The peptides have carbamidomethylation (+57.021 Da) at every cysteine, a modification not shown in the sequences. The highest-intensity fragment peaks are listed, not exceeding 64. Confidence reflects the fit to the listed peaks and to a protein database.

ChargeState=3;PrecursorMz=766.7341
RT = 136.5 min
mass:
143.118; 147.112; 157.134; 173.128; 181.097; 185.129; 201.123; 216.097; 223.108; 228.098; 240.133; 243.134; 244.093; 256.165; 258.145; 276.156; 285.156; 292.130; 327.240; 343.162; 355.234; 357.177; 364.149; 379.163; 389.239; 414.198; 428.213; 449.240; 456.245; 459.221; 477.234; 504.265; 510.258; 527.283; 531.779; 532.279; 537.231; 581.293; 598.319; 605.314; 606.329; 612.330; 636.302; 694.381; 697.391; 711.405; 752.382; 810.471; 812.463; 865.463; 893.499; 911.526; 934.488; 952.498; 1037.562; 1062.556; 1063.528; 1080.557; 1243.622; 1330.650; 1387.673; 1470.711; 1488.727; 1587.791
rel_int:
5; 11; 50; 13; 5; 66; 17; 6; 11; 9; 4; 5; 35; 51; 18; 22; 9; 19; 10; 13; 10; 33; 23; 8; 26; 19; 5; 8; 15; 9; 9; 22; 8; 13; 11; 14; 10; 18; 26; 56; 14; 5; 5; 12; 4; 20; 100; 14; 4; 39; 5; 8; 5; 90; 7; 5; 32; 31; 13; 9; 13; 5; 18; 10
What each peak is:
147.112  y1 +K
276.156  y2 +E
389.239  y3 +L
504.265  y4 +D
605.314  y5 +T
752.382  y6 +F
865.463  y7 +L
952.498  y8 +S
1080.557  y9 +Q
1243.622  y10 +Y
1330.650  y11 +S
1387.673  y12 +G
1488.727  y13 +T
1587.791  y14 +V
185.129  b2 +AL
256.165  b3 +A
355.234  b4 +V
598.319  b6 +NE
711.405  b7 +I
810.471  b8 +V
911.526  b9 +T
258.145  y2-H2O
934.488  y8-H2O
1062.556  y9-H2O
1063.528  y9-NH3
531.779  y9-H2O++
1470.711  y13-H2O
581.293  b6-NH3
694.381  b7-NH3
1037.562  b11-H2O
157.134  a2
327.240  a4
173.128  int(VT-CO)
201.123  int(VT)
216.097  int(QS)
243.134  int(EI)
244.093  int(NE)
285.156  int(AVN)
292.130  int(YQ)
343.162  int(VNE)
357.177  int(NEI)
364.149  int(FTD)
379.163  int(SYQ)
414.198  int(AVNE)
449.240  int(SLFT)
456.245  int(VNEI)
477.234  int(LFTD)
532.279  y9-H2O++ isotope
Top hit: ALAVNEIVTGSYQSLFTDLEK [99%]
Modified residues: none; Mass error: +0.6 ppm; Bonds covered: 18 of 20; Taxon: Bdellovibrio bacteriovorus

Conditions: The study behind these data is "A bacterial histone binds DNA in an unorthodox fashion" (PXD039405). Conditions of this sample: organism: Bdellovibrio bacteriovorus; material: cells; extract: whole cell extract; method: Q Exactive, HCD, 120 min gradient. The proteins underwent trypsin digestion. Fragmentation technique: HCD.